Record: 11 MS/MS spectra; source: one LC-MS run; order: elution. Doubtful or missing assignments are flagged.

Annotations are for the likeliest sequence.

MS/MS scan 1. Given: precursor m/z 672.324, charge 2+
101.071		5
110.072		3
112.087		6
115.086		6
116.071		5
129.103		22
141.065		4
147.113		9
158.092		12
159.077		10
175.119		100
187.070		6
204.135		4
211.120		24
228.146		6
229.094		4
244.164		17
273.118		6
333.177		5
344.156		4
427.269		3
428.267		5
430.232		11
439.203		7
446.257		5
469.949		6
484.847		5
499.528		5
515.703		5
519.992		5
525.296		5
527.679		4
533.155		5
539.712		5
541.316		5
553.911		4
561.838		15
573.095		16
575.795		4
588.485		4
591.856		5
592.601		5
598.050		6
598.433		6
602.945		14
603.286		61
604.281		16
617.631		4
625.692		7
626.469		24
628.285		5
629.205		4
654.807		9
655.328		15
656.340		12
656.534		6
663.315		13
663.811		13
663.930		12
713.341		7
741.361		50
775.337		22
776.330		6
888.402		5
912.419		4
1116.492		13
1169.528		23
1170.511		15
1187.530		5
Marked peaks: 175.119 = y1 +R, 603.286 = y7, 775.337 = y9 +GD, 888.402 = y10 +I, 1116.492 = y13 +GGN, 228.146 = b2 +AR, 741.361 = b8, 912.419 = b11 +GGG, 1169.528 = b14 +AAD, 158.092 = y1-NH3, 273.118 = y2-NH3, 344.156 = y3-NH3, 628.285 = y14-NH3^2+, 211.120 = b2-NH3, 439.203 = b5-NH3, 663.315 = parent-H2O^2+, 663.811 = parent-NH3^2+, 159.077 = AD-CO internal, 187.070 = AD internal, 229.094 = GGN internal, 112.087 = imm. R-NH3
Putative peptide: ARGGNIGDGGGAADR
Estimated confidence: 0.90

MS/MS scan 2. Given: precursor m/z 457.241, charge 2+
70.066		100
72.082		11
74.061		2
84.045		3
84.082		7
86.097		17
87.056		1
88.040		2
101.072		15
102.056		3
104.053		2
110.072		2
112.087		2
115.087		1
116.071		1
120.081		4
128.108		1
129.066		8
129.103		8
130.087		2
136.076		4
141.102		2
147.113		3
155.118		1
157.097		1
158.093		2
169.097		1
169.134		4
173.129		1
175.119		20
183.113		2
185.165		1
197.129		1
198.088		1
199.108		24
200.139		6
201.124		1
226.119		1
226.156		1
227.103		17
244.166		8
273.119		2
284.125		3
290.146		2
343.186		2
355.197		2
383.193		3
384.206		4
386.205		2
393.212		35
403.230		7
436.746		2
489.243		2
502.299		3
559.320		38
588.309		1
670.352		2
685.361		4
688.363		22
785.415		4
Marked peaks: 175.119 = y1 +R, 290.146 = y2 +D, 403.230 = y3 +I, 502.299 = y4 +V, 559.320 = y5 +G, 688.363 = y6 +E, 785.415 = y7 +P, 393.212 = y7^2+, 129.066 = b2 +GA, 226.119 = b3 +P, 158.093 = y1-NH3, 273.119 = y2-NH3, 386.205 = y3-NH3, 670.352 = y6-H2O, 384.206 = y7-H2O^2+, 101.072 = a2, 129.103 = GV-CO internal, 141.102 = AP-CO internal, 157.097 = GV internal, 169.097 = AP internal, 199.108 = PE-CO internal, 227.103 = PE internal, 284.125 = PEG internal, 383.193 = PEGV internal, 70.066 = imm. P, 72.082 = imm. V, 84.045 = imm. E-H2O, 86.097 = imm. L/I, 88.040 = imm. D, 102.056 = imm. E, 112.087 = imm. R-NH3
Putative peptide: GAPEGVIDR
Estimated confidence: 0.99

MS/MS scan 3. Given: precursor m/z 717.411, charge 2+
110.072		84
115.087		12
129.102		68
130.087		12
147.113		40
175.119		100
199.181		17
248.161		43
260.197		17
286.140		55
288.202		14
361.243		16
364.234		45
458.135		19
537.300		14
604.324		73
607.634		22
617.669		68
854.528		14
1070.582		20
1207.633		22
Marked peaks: 147.113 = y1 +K, 248.161 = y2 +T, 361.243 = y3 +L, 1070.582 = y9, 1207.633 = y10 +H, 604.324 = y10^2+, 364.234 = b3 +LLH, 537.300 = b9^2+, 129.102 = y1-H2O, 130.087 = y1-NH3, 199.181 = a2, 110.072 = imm. H
Putative peptide: LLHESHLKDLTK
Estimated confidence: 0.90

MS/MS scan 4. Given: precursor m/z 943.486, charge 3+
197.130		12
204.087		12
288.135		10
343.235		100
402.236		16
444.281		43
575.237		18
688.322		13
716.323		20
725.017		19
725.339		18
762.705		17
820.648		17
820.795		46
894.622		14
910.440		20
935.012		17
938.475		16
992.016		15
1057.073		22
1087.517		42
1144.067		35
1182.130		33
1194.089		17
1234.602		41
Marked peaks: 343.235 = y3 +PVK, 444.281 = y4 +T, 935.012 = y16^2+, 1057.073 = y18^2+ +ML, 1182.130 = y20^2+ +HL, 716.323 = b6, 288.135 = b3-H2O, 1234.602 = b21-H2O^2+, 688.322 = a6, 197.130 = PV internal
Putative peptide: ASFC(+57.02)HLMLHVHVDRDPQELVTPVK
Estimated confidence: 0.60
Other contenders: something unlisted (0.40)

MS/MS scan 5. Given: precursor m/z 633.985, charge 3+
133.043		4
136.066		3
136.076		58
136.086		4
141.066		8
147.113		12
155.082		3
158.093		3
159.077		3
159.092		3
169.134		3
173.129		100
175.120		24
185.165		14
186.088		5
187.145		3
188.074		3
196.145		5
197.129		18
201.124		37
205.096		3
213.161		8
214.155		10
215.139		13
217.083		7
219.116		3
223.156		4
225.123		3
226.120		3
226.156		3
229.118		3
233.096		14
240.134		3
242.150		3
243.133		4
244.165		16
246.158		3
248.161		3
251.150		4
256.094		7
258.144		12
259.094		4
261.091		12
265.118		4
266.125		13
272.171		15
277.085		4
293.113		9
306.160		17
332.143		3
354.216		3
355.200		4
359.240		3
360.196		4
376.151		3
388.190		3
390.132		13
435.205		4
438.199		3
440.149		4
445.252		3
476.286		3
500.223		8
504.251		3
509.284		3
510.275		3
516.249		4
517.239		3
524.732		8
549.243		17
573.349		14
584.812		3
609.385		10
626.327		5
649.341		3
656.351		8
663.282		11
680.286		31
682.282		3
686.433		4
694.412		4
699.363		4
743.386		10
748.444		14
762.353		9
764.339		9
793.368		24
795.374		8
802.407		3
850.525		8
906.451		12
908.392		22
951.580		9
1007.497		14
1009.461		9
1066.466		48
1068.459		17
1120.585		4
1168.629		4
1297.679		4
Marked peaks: 147.113 = y1 +K, 244.165 = y2 +P, 509.284 = y4 +HQ, 656.351 = y5 +F, 743.386 = y6 +S, 906.451 = y7 +Y, 1007.497 = y8 +T, 504.251 = y8^2+, 1120.585 = y9 +L, 242.150 = b2 +QL, 226.156 = y2-H2O, 354.216 = y3-H2O, 355.200 = y3-NH3, 225.123 = b2-NH3, 388.190 = b3-NH3, 516.249 = b4-H2O, 663.282 = b5-H2O, 762.353 = b6-H2O, 214.155 = a2, 360.196 = M(+15.99)VL internal, 376.151 = EM(+15.99)V internal, 440.149 = YEM(+15.99) internal, 500.223 = SFHQ internal, 136.076 = imm. Y
Putative peptide: QLYEM(+15.99)VLTYSFHQPK
Estimated confidence: 0.99
Likely also present: SLGTDLMNEMR/2 at m/z 633.80, with 175.120 = y1, 201.124 = b2, 258.144 = b3, 306.160 = y2, 435.205 = y3, 549.243 = y4, 680.286 = y5, 793.368 = y6, 908.392 = y7, 1066.466 = y9

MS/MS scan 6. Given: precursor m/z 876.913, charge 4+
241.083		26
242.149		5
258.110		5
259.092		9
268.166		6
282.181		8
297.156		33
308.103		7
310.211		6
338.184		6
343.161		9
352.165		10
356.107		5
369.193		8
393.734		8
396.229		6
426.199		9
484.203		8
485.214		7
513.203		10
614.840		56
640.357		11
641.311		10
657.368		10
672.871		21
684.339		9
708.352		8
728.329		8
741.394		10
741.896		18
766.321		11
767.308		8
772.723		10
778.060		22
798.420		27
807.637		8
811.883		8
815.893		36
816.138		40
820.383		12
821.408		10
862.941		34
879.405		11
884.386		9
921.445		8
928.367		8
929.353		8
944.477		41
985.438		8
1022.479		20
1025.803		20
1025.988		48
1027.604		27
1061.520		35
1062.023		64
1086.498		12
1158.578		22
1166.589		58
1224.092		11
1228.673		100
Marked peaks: 393.734 = y6^2+, 672.871 = y11^2+, 741.394 = y12^2+ +H, 798.420 = y13^2+ +N, 862.941 = y14^2+ +E, 944.477 = y15^2+ +Y, 1025.988 = y16^2+ +Y, 684.339 = y16^3+, 1061.520 = y17^2+ +A, 1166.589 = y19^2+ +PL, 778.060 = y19^3+, 1224.092 = y20^2+ +D, 343.161 = b4, 282.181 = PLA internal, 297.156 = PAQ internal, 426.199 = PAQE internal, 1062.023 = y17^2+ 13C
Putative peptide: SSAPAQEEEEDPLAYYENHTSQIEIVRQDR
Estimated confidence: 0.90

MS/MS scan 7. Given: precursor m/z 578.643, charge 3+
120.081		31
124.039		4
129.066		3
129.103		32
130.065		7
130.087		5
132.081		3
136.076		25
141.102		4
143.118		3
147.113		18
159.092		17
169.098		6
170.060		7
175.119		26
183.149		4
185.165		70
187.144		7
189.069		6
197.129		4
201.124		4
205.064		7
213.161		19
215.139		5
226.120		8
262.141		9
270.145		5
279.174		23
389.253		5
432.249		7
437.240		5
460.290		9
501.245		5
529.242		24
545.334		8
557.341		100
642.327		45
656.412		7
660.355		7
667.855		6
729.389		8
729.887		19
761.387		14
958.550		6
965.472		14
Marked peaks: 147.113 = y1 +K, 262.141 = y2 +D, 432.249 = y4 +GL, 545.334 = y5 +L, 660.355 = y6 +D, 958.550 = y9 +GLK, 761.387 = y14^2+, 213.161 = b2 +LV, 129.103 = y1-H2O, 130.087 = y1-NH3, 729.389 = y14-CH4SO^2+, 185.165 = a2
Putative peptide: LVGMLM(+15.99)DGLKDLGLDK
Estimated confidence: 0.55
Other contenders: LVGM(+15.99)LMDGLKDLGLDK (0.35)

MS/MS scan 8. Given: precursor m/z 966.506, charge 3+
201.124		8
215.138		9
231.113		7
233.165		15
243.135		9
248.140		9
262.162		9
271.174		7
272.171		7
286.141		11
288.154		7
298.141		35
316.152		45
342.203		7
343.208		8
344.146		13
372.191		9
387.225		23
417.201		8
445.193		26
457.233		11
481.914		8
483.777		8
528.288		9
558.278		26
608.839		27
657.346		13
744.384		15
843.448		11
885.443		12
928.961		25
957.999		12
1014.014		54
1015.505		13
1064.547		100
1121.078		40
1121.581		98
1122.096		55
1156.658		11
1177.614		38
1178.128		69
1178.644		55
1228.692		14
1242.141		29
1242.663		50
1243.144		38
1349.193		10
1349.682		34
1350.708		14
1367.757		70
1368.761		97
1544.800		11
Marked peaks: 608.839 = y10^2+, 885.443 = y14^2+, 928.961 = y15^2+ +S, 1014.014 = y17^2+ +GL, 1064.547 = y18^2+ +T, 1121.078 = y19^2+ +I, 1177.614 = y20^2+ +L, 1242.141 = y21^2+ +E, 1349.193 = y23^2+ +DV, 201.124 = b2 +VT, 316.152 = b3 +D, 657.346 = b6 +VEL, 271.174 = y2-NH3, 298.141 = b3-H2O, 288.154 = a3, 342.203 = VEL internal, 344.146 = DVE internal, 445.193 = TDVE internal, 457.233 = DVEL internal, 1121.581 = y19^2+ 13C
Putative peptide: VTDVELITGLSFYQDRQESVSELLR
Estimated confidence: 0.90

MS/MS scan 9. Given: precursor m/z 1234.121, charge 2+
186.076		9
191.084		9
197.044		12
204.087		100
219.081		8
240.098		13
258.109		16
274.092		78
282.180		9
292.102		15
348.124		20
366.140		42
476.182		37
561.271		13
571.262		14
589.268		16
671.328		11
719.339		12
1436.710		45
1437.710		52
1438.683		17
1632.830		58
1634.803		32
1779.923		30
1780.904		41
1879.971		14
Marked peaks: 1436.710 = y12, 1632.830 = y14 +PV, 1779.923 = y15 +F, 219.081 = b2 +SM, 348.124 = b3 +E, 476.182 = b4 +Q, 589.268 = b5 +I, 571.262 = b5-H2O, 191.084 = a2, 561.271 = a5, 282.180 = PAI internal, 1437.710 = y12 13C
Putative peptide: SMEQIVFPVPAIC(+57.02)QFLTEETK
Estimated confidence: 0.90

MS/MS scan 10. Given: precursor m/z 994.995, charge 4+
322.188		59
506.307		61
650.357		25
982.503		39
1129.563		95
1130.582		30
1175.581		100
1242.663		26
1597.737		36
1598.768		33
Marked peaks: 322.188 = y2 +FR, 506.307 = y4 +AI, 982.503 = y8, 1129.563 = y9 +F, 1242.663 = y10 +L, 1597.737 = b13
Putative peptide: VMEYINRLDNYDAPDIANIAISNELFEEAFAIFR
Estimated confidence: 0.60
Other contenders: something unlisted (0.40)

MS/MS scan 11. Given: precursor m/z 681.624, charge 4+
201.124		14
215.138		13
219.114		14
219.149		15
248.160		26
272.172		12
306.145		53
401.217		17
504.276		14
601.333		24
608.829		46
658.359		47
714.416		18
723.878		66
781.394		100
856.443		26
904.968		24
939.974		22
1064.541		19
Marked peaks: 248.160 = y2 +TK, 504.276 = y5 +AAN, 608.829 = y12^2+, 658.359 = y13^2+ +V, 723.878 = y14^2+ +M, 781.394 = y15^2+ +D, 939.974 = y18^2+ +AFV, 306.145 = b3 +SAF, 401.217 = b4-H2O, 601.333 = b6-H2O, 714.416 = b7-H2O, 201.124 = LS internal, 219.114 = AF internal
Putative peptide: SAFLLSILAFVDMVARPSMGLAANTK
Estimated confidence: 0.90

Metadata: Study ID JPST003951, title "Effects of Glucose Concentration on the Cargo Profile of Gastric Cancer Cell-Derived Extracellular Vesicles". Source species: Mus musculus. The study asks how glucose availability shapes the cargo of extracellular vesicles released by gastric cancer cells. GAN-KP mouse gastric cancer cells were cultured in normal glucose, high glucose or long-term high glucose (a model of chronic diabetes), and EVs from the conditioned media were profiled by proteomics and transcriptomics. The sample: strain: GAN-KP gastric cancer cells; material: extracellular vesicles from conditioned medium. Enzyme: trypsin. MS/MS acquired on Q Exactive.